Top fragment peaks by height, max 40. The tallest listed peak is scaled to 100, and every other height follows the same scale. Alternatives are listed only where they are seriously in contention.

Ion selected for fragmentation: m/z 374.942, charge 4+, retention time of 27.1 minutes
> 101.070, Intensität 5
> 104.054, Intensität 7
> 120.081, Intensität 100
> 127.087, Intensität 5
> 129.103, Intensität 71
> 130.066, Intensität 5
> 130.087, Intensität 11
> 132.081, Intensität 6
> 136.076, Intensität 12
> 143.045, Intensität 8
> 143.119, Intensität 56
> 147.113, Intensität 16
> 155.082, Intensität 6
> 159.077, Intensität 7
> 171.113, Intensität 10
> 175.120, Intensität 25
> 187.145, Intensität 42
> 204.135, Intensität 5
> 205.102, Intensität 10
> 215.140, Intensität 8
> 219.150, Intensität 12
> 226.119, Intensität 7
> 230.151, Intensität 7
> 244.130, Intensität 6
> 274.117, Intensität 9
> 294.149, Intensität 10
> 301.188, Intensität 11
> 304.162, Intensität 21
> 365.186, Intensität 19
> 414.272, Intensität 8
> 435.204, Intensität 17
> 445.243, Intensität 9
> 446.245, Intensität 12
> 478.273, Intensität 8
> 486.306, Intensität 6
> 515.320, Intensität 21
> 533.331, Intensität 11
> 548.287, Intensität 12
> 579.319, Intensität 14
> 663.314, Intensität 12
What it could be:
1. FVKDTDKDIMER (90%)
Modifications: none; Chemical formula: C64H105N17O22S; Calculated mass: 1495.7341 Da; Intensity explained: 32%; Backbone bonds with an ion: 5 of 11; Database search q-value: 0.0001; Precursor neutral mass: 1495.739 Da
Fragment ions: [(104.054, "Imm-M"), (120.081, "Imm-F"), (175.120, "y1"), (219.150, "a2"), (304.162, "y2"), (435.204, "y3"), (548.287, "y4"), (663.314, "y5")]

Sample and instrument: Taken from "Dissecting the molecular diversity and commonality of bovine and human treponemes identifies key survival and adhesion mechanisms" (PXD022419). Sample details: organism: Treponema sp. T19; material: cell pellet. Proteolysis: trypsin. Mass spectrometer used: Q Exactive.